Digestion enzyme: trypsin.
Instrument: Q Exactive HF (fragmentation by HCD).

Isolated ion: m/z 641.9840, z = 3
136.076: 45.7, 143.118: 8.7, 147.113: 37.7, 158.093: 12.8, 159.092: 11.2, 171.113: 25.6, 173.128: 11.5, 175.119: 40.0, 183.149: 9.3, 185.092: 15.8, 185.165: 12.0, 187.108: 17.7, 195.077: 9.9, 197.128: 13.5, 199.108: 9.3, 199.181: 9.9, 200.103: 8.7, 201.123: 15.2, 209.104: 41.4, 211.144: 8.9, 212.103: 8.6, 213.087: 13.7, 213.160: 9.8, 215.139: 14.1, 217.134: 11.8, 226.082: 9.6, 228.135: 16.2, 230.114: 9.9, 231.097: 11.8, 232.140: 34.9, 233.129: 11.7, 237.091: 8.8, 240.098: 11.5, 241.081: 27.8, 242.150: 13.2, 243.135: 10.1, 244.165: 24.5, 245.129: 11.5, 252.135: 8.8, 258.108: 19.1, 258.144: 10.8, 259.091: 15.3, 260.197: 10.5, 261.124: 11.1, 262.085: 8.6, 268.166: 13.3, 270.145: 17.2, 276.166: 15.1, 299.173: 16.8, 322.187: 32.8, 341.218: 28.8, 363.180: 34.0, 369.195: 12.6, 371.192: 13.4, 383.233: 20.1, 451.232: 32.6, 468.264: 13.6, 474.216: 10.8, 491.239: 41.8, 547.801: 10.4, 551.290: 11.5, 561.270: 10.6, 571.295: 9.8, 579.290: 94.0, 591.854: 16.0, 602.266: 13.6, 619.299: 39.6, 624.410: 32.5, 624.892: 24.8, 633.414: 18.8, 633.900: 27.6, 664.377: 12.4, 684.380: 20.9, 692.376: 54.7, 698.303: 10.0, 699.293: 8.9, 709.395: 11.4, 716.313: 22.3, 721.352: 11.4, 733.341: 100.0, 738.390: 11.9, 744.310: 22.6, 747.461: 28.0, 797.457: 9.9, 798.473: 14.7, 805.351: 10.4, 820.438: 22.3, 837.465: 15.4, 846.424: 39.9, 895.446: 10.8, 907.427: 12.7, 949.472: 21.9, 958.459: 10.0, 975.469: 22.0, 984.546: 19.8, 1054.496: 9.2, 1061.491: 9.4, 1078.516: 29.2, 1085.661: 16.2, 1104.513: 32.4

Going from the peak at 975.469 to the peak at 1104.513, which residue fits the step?
The gap equals 129.044 and corresponds to glutamate (E), which has a residue mass of 129.043.

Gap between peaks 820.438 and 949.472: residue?
The distance between the peaks is 129.034, which fits the residue mass of glutamate (E), 129.043.

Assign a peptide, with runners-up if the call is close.
AHLEQIQEEINQQMGR
Est. probability: 0.99

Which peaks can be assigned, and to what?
{"y6": 733.341, "b5": 579.290, "b6": 692.376, "y4": 491.239, "b2": 209.104, "y1": 175.119, "y7": 846.424, "y5": 619.299, "y2": 232.140, "y3": 363.180, "b3": 322.187, "b4": 451.232, "y9": 1104.513, "b9": 1078.516, "int(EE-H2O)": 241.081, "y6-NH3": 716.313, "b7": 820.438, "y8": 975.469, "b8": 949.472, "int(EQ)": 258.108, "int(IN)": 228.135, "int(EE)": 259.091, "int(LE-CO)": 215.139, "y5-NH3": 602.266, "int(LEQ)": 371.192, "int(QI)": 242.150, "y1-NH3": 158.093, "a6": 664.377, "int(EE-CO)": 231.097, "int(EQ-H2O)": 240.098, "a5": 551.290, "y4-NH3": 474.216, "int(LE)": 243.135, "int(EQ-CO)": 230.114, "b9-NH3": 1061.491}

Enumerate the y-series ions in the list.
y1, y2, y3, y4, y5, y6, y7, y8 and y9.

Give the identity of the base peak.
The identity of the m/z 733.341 peak is y6: the last 6 residues (NQQMGR), charge 1+.

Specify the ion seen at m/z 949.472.
m/z 949.472, ion b8, the first 8 residues (AHLEQIQE), charge 1+.

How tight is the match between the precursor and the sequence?
The error is +1.7 ppm, given a calculated m/z of 641.9829.